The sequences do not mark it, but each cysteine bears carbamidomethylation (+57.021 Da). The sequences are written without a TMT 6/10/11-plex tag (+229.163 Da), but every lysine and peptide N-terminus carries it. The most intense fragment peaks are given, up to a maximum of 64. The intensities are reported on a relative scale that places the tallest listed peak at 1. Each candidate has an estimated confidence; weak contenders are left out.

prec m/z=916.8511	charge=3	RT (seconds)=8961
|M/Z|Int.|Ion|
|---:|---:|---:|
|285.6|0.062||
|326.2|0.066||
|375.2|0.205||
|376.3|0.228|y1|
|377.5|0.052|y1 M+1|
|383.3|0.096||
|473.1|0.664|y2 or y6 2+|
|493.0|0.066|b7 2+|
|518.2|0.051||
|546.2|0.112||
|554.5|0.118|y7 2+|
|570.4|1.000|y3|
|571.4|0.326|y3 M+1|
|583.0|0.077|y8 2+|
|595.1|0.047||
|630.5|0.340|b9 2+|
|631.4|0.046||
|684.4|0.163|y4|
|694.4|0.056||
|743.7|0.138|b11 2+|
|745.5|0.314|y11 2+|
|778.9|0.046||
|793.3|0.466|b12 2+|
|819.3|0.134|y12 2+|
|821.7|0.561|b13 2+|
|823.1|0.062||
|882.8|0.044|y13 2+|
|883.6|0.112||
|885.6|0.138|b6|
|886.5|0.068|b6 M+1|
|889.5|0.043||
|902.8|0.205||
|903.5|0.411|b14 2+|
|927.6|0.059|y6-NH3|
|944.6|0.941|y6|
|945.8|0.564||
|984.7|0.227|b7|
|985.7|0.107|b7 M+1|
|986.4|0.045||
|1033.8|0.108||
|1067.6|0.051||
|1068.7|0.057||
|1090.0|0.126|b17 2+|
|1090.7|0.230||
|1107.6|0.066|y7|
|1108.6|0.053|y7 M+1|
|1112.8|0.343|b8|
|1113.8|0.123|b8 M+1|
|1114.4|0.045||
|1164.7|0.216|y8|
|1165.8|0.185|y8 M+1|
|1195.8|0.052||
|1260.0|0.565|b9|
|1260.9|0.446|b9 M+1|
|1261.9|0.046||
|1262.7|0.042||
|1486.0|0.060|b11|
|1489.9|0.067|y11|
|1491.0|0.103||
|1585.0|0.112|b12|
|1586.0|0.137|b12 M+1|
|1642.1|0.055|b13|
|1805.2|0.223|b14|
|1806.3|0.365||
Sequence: LISQTLVQFPEVGYPYNPPK (confidence 99%)
PTMs: only the fixed ones
Precursor error: +0.4 ppm
Intensity explained: 76%
Backbone bonds with an ion: 11 of 19
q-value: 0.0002
Protein match: Dynein outer arm light chain (PAPYR_3749, A0ABQ8ULG1)
Species: Paratrimastix pyriformis
Stretches of unproven order: L1-L6, P10-E11, P15-Y16

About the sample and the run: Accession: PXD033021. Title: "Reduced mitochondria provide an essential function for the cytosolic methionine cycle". Organism: Paratrimastix pyriformis. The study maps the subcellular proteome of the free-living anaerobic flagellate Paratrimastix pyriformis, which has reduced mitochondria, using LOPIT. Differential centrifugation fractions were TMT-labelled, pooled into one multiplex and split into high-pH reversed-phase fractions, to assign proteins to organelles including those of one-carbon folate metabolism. Sample details: material: cells; tmt channels: differential centrifugation subcellular fractions (LOPIT). The peptides result from digestion with trypsin. Setup: Orbitrap Fusion, CID. Fragment m/z values are accurate only to about 0.5.